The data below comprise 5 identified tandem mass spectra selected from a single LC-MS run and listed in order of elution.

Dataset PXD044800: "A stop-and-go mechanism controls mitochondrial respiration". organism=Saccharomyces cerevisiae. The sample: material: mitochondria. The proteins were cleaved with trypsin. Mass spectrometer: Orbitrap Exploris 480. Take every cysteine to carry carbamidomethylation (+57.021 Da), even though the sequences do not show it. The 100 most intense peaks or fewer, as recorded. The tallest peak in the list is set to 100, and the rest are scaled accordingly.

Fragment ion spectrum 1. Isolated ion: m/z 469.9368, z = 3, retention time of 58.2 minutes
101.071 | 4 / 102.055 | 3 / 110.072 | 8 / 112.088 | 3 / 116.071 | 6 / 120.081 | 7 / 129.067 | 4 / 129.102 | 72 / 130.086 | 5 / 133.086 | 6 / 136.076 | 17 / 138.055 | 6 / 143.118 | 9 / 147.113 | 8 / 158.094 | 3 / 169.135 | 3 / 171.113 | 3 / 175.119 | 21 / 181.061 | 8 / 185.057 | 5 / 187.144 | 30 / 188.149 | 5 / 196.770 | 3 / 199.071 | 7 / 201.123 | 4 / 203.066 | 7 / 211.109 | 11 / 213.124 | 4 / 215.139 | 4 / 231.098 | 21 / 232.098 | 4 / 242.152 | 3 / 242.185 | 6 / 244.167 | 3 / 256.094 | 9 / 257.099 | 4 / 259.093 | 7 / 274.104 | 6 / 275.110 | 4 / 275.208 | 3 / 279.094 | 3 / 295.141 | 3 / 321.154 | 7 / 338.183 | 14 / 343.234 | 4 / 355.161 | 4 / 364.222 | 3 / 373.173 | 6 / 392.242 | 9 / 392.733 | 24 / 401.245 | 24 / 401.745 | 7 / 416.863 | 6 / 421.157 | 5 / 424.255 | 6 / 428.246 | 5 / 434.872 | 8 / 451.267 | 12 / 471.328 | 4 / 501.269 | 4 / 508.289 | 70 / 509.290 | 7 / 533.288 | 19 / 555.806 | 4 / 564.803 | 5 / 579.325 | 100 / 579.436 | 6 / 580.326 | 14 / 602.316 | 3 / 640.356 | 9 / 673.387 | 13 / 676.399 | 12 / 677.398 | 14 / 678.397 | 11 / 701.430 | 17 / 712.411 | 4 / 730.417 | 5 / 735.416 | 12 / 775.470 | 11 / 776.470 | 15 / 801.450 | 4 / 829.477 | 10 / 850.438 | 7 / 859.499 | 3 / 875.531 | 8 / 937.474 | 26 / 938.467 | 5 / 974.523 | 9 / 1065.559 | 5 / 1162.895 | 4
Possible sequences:
- KTLKSDGVAGLYR (confidence 99%)
Peak annotations:
internal AG-CO	101.071
immonium R-NH3	112.088
internal AG	129.067
immonium Y	136.076
internal VA-CO	143.118
y1-NH3	158.094
internal VA	171.113
y1	175.119
internal SD-H2O	185.057
internal TL-CO	187.144
internal TL-CO iso1	188.149
internal SD	203.066
b2-NH3	213.124
internal TL	215.139
internal AGL	242.152
internal LK	242.185
y2-NH3	321.154
y2	338.183
b3	343.234
y3	451.267
y4	508.289
y4 iso1	509.290
y10++	533.288
y5	579.325
y5 iso1	580.326
y12++	640.356
b6	673.387
b7	730.417
y7	735.416
b8	829.477
y8	850.438
y9	937.474
y10	1065.559

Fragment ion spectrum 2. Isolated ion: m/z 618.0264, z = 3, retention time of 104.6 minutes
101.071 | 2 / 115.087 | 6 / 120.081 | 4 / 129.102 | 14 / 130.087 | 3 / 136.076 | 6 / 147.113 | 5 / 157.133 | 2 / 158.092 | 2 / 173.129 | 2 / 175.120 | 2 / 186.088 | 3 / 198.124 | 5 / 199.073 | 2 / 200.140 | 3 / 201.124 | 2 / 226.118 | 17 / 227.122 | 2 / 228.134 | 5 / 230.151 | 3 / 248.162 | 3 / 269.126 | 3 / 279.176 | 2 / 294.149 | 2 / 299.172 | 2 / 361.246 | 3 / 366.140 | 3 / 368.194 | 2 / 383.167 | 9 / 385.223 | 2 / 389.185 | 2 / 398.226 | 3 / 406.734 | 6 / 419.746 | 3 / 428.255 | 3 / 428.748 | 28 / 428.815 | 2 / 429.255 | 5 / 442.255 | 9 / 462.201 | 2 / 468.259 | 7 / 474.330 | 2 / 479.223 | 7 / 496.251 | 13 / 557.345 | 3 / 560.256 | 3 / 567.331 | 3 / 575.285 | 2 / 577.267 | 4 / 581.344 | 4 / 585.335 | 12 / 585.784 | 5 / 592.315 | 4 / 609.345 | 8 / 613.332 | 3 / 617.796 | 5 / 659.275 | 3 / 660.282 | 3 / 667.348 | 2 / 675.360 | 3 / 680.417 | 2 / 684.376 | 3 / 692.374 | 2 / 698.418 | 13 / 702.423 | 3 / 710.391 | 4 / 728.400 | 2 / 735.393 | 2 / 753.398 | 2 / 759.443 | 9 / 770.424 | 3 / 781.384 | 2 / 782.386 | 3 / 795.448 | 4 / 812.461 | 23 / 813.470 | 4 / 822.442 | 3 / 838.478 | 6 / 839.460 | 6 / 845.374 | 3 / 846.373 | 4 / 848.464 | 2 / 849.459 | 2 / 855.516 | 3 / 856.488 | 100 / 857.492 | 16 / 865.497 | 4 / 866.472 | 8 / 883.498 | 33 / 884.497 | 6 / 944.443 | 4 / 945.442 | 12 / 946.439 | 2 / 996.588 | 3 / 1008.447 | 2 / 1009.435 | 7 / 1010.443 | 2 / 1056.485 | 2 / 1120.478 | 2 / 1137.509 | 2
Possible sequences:
- AKANSIINAIPGNNILTK (confidence 99%)
Peak annotations:
y1-H2O	129.102
y1-NH3	130.087
y1	147.113
internal AN-CO	158.092
internal SI-CO	173.129
internal AN	186.088
b2	200.140
internal SI	201.124
internal IN	228.134
y2-H2O	230.151
y2	248.162
internal PGN	269.126
internal INA	299.172
y3	361.246
b4-NH3	368.194
internal PGNN	383.167
b4	385.223
b8-NH3++	398.226
b8++	406.734
y8-H2O++	419.746
internal NSII	428.255
y8++	428.748
b9++	442.255
y4	474.330
internal PGNNI	496.251
a6	557.345
b6-H2O	567.331
b6	585.335
b7-H2O	680.417
b7	698.418
y6	702.423
y7	759.443
b8-NH3	795.448
b8	812.461
b8 iso1	813.470
y8-H2O	838.478
y8-NH3	839.460
y8	856.488
y8 iso1	857.492
b9-H2O	865.497
b9-NH3	866.472
b9	883.498
b9 iso1	884.497
b10	996.588

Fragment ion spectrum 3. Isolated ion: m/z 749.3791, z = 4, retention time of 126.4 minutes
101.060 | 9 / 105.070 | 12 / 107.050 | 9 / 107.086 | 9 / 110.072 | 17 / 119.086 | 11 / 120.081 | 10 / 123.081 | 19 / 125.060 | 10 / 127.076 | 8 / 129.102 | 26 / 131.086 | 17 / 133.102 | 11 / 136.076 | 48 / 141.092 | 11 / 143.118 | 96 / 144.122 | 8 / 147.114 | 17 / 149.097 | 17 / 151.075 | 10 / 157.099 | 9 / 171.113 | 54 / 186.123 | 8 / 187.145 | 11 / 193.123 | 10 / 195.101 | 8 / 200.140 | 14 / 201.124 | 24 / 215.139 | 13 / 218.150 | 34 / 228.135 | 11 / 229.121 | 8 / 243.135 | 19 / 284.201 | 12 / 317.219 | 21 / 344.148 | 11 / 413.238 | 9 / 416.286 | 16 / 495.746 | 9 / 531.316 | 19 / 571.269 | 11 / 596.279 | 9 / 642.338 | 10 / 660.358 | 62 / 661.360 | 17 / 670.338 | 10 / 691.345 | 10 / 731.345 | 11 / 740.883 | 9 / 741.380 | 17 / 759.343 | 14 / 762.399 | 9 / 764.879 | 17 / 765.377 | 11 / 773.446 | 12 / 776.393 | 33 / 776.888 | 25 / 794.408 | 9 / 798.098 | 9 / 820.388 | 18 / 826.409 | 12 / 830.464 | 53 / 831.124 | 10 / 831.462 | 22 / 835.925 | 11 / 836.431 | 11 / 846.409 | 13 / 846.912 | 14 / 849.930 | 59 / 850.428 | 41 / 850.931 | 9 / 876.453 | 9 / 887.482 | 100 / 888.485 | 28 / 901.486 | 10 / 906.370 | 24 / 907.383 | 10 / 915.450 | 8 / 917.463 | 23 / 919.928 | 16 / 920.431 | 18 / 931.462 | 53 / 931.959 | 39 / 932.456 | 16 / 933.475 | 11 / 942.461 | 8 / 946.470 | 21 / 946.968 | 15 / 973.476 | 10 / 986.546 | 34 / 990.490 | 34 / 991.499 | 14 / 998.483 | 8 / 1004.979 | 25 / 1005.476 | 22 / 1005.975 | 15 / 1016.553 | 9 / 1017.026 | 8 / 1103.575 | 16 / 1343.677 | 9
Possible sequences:
- AILEGKYDNIPEHAFYM(ox)VGGIEDVVAK (confidence 99%)
Peak annotations:
immonium H	110.072
immonium F	120.081
y1-H2O	129.102
immonium Y	136.076
internal GI-CO	143.118
internal GI-CO iso1	144.122
y1	147.114
internal VG	157.099
internal GI	171.113
internal GK	186.123
y2-H2O	200.140
y2-NH3	201.124
internal LE-CO	215.139
y2	218.150
internal NI	228.135
internal LE	243.135
y3	317.219
internal EDV	344.148
internal ILEG	413.238
y4	416.286
y5	531.316
y6-H2O	642.338
y6	660.358
y6 iso1	661.360
b13++	740.883
b13++ iso1	741.380
y7	773.446
b14++	776.393
y15++	826.409
y8	830.464
y8 iso1	831.462
b15++	849.930
b15++ iso1	850.428
b15++ iso2	850.931
y9	887.482
y9 iso1	888.485
b16++	931.462
b16++ iso1	931.959
b16++ iso2	932.456
y10	986.546
b17++	1004.979
b17++ iso1	1005.476
b17++ iso2	1005.975
b12	1343.677

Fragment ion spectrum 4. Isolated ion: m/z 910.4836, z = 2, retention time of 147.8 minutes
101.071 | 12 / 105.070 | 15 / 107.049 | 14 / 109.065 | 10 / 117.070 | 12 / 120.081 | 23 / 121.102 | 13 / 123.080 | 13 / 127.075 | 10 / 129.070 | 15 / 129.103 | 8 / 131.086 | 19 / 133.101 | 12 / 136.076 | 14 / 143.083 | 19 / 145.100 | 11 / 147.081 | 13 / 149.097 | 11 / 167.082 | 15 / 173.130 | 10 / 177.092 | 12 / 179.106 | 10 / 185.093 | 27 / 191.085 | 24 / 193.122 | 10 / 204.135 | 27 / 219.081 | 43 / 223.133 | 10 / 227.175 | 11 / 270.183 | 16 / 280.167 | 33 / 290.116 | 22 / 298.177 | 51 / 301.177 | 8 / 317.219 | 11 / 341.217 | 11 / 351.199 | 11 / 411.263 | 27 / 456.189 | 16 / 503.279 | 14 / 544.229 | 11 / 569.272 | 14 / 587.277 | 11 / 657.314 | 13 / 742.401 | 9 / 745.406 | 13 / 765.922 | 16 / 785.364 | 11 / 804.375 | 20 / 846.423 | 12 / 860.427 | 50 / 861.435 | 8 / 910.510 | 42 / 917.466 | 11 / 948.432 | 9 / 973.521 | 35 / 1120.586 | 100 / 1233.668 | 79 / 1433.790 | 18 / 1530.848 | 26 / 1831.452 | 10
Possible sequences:
- SMAPSIIFIDEIDAIGK (confidence 99%)
Peak annotations:
immonium F	120.081
y1-H2O	129.103
internal PS-H2O	167.082
internal PS	185.093
a2	191.085
y2	204.135
b2	219.081
internal II	227.175
internal PSI-H2O	280.167
b3	290.116
internal PSI	298.177
y3	317.219
internal PSII	411.263
b5-H2O	456.189
y5	503.279
b6-H2O	569.272
b6	587.277
y7	745.406
y14++	765.922
y8	860.427
y8 iso1	861.435
y9	973.521
y10	1120.586
y11	1233.668
y13	1433.790
y14	1530.848

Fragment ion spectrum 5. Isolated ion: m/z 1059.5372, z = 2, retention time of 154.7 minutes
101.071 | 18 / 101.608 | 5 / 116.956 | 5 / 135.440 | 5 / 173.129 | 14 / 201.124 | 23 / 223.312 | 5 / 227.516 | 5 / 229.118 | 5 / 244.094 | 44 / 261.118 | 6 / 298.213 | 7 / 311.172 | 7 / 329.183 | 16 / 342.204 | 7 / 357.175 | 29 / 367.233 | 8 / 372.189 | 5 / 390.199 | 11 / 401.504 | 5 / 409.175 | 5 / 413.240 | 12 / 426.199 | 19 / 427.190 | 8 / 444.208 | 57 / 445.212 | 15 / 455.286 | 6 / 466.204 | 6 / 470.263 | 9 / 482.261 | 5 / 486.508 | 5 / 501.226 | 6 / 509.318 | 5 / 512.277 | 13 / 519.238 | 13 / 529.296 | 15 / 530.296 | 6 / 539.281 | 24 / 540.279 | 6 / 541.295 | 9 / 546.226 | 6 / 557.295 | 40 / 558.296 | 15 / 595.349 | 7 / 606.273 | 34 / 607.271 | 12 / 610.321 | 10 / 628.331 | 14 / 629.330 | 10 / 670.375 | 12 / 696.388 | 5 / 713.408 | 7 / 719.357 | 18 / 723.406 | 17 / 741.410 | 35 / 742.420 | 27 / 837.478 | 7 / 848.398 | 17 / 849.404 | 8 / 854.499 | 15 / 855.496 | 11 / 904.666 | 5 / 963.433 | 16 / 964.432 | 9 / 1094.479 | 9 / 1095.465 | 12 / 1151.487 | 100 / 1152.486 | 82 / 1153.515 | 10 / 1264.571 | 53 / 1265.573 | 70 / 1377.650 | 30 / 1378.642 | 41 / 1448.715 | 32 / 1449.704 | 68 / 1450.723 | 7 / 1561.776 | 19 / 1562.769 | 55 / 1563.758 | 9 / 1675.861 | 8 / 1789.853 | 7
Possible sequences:
- SLQDIIAILGMDELSEQDK (confidence 99%)
Peak annotations:
immonium Q	101.071
a2	173.129
b2	201.124
internal DI	229.118
internal QD	244.094
internal IIA	298.213
b3-H2O	311.172
b3	329.183
internal DII	342.204
internal LQD	357.175
y3-H2O	372.189
y3	390.199
internal DIIA	413.240
b4-H2O	426.199
b4	444.208
b4 iso1	445.212
internal LQDI	470.263
y4-H2O	501.226
y4	519.238
a5	529.296
a5 iso1	530.296
b5-H2O	539.281
b5-H2O iso1	540.279
b5	557.295
b5 iso1	558.296
y5	606.273
y5 iso1	607.271
b6	670.375
y6	719.357
b7-H2O	723.406
b7	741.410
b7 iso1	742.420
b8-NH3	837.478
y7	848.398
y7 iso1	849.404
b8	854.499
b8 iso1	855.496
y8	963.433
y8 iso1	964.432
y9	1094.479
y10	1151.487
y10 iso1	1152.486
y11	1264.571
y11 iso1	1265.573
y12	1377.650
y12 iso1	1378.642
y13	1448.715
y14	1561.776